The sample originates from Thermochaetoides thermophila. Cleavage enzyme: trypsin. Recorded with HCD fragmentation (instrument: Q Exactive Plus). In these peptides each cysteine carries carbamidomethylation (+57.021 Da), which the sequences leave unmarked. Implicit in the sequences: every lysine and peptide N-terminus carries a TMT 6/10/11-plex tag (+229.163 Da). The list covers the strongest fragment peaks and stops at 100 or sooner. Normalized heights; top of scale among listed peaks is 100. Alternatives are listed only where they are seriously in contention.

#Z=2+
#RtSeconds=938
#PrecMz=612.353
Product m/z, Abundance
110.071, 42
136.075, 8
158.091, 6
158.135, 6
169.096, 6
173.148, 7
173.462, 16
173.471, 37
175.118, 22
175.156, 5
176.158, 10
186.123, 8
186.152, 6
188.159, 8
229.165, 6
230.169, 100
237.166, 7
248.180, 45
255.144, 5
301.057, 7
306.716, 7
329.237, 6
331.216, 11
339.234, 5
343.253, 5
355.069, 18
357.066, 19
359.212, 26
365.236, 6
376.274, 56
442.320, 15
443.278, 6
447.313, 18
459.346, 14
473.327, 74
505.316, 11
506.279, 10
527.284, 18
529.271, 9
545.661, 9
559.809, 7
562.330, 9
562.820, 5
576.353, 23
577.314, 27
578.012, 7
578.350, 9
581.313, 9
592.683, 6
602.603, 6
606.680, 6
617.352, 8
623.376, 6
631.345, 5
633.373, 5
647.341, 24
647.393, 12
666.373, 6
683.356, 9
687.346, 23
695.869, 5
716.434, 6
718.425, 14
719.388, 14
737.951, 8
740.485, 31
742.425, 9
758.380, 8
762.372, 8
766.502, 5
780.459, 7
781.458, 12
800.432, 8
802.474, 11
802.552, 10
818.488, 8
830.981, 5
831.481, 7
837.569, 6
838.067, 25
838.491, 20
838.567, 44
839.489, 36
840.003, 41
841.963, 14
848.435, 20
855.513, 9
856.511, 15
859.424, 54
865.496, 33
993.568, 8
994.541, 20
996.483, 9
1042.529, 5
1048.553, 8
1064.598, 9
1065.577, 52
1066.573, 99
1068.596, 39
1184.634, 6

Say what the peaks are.
376.274 -> y1 +K, 505.316 -> y2 +E, 576.353 -> y3 +A, 647.393 -> y4 +A, 718.425 -> y5 +A, 865.496 -> y6 +F, 359.212 -> b1 +E, 506.279 -> b2 +F, 577.314 -> b3 +A, 719.388 -> b5 +AA, 848.435 -> b6 +E, 331.216 -> a1, 230.169 -> whole tag

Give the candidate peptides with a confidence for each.
* EFAAAEK | 0.99

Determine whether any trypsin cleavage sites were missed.
It has none.

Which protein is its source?
BZIP domain-containing protein (CTHT_0007030, G0RYK6, Chaetomium thermophilum), residues 203 to 209.